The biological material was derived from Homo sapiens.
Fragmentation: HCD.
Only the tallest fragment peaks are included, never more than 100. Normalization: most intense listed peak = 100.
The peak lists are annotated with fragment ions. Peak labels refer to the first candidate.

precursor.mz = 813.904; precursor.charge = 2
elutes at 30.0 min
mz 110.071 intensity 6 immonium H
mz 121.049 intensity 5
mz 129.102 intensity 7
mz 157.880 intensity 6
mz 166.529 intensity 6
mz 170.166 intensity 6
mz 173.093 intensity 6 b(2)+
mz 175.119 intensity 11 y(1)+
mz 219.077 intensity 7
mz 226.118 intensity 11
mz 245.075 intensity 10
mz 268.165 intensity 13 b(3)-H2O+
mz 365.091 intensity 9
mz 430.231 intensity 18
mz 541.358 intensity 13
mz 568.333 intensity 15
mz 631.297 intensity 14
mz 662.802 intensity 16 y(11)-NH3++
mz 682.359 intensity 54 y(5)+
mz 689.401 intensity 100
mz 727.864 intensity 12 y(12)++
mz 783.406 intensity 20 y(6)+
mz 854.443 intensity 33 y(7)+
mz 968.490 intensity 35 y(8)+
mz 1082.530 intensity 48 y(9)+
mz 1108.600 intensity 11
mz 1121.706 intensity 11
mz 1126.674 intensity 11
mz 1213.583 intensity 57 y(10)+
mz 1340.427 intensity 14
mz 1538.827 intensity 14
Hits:
- ATIQMNNATHLQER | 0.99
PTMs: none; Chemical formula: C66H111N23O23S; Backbone bonds with an ion: 8 of 13; Protein match: Gamma-aminobutyric acid receptor subunit gamma-2 (GABRG2, P18507); Species: Homo sapiens